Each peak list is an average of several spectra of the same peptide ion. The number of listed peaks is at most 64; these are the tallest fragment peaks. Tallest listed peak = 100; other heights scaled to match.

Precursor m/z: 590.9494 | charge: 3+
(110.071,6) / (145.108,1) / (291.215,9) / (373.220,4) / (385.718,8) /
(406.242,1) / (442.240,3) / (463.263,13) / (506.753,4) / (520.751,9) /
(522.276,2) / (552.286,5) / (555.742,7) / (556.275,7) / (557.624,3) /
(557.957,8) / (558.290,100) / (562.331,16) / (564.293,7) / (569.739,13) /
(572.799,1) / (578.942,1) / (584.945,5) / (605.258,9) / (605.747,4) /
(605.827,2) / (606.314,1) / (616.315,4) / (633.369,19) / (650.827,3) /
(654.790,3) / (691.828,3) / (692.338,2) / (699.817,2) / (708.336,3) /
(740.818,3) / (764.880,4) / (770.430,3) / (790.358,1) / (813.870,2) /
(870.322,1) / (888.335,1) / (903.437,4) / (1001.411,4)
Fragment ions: 291.215 y1+ +K(itraq4), 406.242 y2+ +D, 463.263 y3+ +G, 562.331 y4+ +V, 633.369 y5+ +A, 770.430 y6+ +H, 385.718 y6++, 522.276 y8++ +C(cam)L, 572.799 y9++ +T, 616.315 y10++ +S, 699.817 y11++ +S(ph), 373.220 b2+ +(itraq4)-LD, 888.335 b6+, 1001.411 b7+ +L, 569.739 b8++ +H, 605.258 b9++ +A, 654.790 b10++ +V, 740.818 b12++ +GD, 650.827 y11-H3PO4++, 708.336 y12-H3PO4++, 442.240 b3-H3PO4+, 790.358 b6-H3PO4+, 870.322 b6-H2O+, 903.437 b7-H3PO4+, 520.751 b8-H3PO4++, 556.275 b9-H3PO4++, 691.828 b12-H3PO4++, 558.290 precursor-H3PO4+++, 584.945 precursor-H2O+++, 110.071 Imm-H, 145.108 cleaved tag, 692.338 b12-H3PO4++ isotope
Peptide: (itraq4)-LDS(ph)STC(cam)LHAVGDK(itraq4)
Assignment confidence: tentative, 50%
Could also be: (itraq4)-LDSS(ph)TC(cam)LHAVGDK(itraq4) (tentative, 45%)
The peaks do not settle the modification site.
Protein match: Glutamine--fructose-6-phosphate aminotransferase [isomerizing] 2 (Gfpt2, Q9Z2Z9)
Taxon: Mus musculus

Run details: The sample originates from Mus musculus. Which fragmentation method? HCD.